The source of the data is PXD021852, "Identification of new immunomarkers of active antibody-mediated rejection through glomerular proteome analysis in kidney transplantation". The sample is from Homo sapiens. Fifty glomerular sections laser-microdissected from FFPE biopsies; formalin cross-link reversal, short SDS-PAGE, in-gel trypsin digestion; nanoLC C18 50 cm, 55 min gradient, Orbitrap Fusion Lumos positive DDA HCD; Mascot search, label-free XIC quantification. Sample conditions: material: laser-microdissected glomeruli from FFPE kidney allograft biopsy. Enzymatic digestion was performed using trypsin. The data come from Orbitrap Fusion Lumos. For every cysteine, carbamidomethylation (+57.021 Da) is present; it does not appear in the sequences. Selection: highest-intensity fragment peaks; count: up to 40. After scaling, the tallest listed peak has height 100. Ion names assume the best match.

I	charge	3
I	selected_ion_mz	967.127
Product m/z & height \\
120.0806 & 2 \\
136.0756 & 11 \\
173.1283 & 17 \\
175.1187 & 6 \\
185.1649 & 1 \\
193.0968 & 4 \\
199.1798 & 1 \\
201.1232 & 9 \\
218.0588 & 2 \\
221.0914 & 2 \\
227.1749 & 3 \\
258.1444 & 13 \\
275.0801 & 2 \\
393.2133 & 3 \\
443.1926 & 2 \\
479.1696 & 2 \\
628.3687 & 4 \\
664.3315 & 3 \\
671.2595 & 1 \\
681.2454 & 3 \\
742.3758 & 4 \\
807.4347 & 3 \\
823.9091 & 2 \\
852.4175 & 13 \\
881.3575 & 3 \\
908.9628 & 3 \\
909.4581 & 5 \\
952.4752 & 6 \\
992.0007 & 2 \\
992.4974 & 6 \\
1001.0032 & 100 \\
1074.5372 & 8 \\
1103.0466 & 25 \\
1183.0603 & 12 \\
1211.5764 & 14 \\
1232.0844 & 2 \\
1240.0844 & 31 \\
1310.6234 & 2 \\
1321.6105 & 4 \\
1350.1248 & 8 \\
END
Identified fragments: {"y1": 175.1187, "y7": 807.4347, "y11++": 664.3315, "y13++": 742.3758, "y14++": 823.9091, "y15++": 852.4175, "y16++": 908.9628, "y17++": 952.4752, "y18++": 1001.0032, "y19++": 1074.5372, "y20++": 1103.0466, "y21++": 1183.0603, "y22++": 1211.5764, "y23++": 1240.0844, "y24++": 1321.6105, "y25++": 1350.1248, "b2": 201.1232, "b3": 258.1444, "y11-NH3": 1310.6234, "y18-H2O++": 992.0007, "y18-NH3++": 992.4974, "b9-H2O": 881.3575, "a2": 173.1283, "internal-GY-CO": 193.0968, "internal-GC": 218.0588, "internal-GY": 221.0914, "internal-GGC": 275.0801, "imm. F": 120.0806, "imm. Y": 136.0756, "y16++ isotope": 909.4581}
Rank 1: SLGYGGCGFPSLGYGVGFCRPTYLASR (0.99)
Molecular formula: C130H191N35O37S2
Calculated mass: 2898.3582 Da
Cleavages seen: 16 of 26
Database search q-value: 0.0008
Protein match: Keratin-associated protein 13-1 (KRTAP13-1, Q8IUC0)
Location: 129-155
Observed mass: 2898.359 Da
Residues the ladder does not order: S1-L2, G15-V16, G17-R20, P21-S26